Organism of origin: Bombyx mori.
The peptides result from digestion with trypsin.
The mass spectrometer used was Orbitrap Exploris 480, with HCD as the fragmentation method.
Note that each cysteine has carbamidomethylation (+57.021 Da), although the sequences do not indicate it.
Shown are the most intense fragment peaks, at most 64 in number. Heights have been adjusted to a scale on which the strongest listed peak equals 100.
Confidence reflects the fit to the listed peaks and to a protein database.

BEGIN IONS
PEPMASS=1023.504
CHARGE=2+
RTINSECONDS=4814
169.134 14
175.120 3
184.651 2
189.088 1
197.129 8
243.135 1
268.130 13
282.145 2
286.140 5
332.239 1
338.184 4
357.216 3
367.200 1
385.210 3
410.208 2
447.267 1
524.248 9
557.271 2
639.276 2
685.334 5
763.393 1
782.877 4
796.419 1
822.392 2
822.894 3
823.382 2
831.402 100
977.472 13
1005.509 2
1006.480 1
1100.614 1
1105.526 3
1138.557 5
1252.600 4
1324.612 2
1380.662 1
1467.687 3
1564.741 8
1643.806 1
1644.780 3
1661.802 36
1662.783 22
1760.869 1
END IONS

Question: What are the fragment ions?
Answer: {"y1 +R": 175.120, "y2 +Y": 338.184, "y4 +GE": 524.248, "y5 +D": 639.276, "y8 +PQL": 977.472, "y9 +Q": 1105.526, "y10 +F": 1252.600, "y11 +Q": 1380.662, "y12 +S": 1467.687, "y13 +P": 1564.741, "y13++": 782.877, "y14 +P": 1661.802, "y14++": 831.402, "y15 +V": 1760.869, "b2 +ST": 189.088, "b3 +P": 286.140, "b4 +V": 385.210, "y14-NH3": 1644.780, "y14-H2O++": 822.392, "y14-NH3++": 822.894, "b3-H2O": 268.130, "b4-H2O": 367.200, "a4": 357.216, "internal PV-CO": 169.134, "internal PV": 197.129, "internal PPS": 282.145, "internal PPSQ": 410.208, "internal PPSQF": 557.271, "internal PPSQFQ": 685.334}

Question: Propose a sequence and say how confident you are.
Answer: STPVPPSQFQPQLDGEYR - confident

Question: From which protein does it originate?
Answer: PDZ domain-containing protein (A0A8R2G881), residues 167 to 184 (other genes whose proteins hold it: 6).

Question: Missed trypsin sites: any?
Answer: No missed sites.

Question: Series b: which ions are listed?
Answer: b2, b3 and b4.

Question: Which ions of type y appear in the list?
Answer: y1, y2, y4, y5, y8, y9, y10, y11, y12, y13, y14 and y15.